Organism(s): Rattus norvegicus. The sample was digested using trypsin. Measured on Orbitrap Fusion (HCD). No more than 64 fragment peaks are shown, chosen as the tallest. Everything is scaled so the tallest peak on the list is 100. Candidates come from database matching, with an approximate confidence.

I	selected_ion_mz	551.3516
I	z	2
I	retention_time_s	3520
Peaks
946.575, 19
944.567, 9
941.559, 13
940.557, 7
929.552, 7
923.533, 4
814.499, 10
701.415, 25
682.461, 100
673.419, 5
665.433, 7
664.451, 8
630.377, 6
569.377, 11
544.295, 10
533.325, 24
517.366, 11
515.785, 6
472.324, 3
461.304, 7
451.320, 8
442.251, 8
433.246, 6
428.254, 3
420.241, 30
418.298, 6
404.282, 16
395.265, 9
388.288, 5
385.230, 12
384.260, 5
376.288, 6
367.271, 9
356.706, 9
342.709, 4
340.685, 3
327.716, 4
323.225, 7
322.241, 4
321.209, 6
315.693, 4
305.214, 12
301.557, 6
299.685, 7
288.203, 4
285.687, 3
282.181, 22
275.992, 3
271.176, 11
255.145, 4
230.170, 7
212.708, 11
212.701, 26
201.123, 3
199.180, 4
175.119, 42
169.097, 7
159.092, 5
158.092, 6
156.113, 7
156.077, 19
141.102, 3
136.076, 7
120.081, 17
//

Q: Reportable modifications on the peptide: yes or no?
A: Yes, report a TMTpro tag on the N-terminus.

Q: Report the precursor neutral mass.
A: A neutral mass of 1100.689 Da follows from (m/z − 1.00728) × 2.

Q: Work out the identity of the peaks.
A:
141.10	int. PA-CO
158.09	y1-NH3
169.10	int. PA
175.12	y1
271.18	y2-NH3
282.18	int. LPA
288.20	y2
305.21	whole tag
384.26	y3-NH3
395.27	int. LPAL
420.24	b1
472.32	y4
533.33	b2
569.38	y5
630.38	b3
665.43	y6-NH3
673.42	a4
682.46	y6
701.42	b4
814.50	b5

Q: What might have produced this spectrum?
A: (+304.21)-DLPALLR
Probability correct: 99%
Lower-ranked matches: -

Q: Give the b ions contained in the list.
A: b1, b2, b3, b4 and b5.

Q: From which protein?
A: Rap guanine nucleotide exchange factor 5 (Rapgef5, A0A8I6A853), residues 51 to 57.

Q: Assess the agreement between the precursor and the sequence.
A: The m/z calculates to 551.3512, so the error is +0.7 ppm.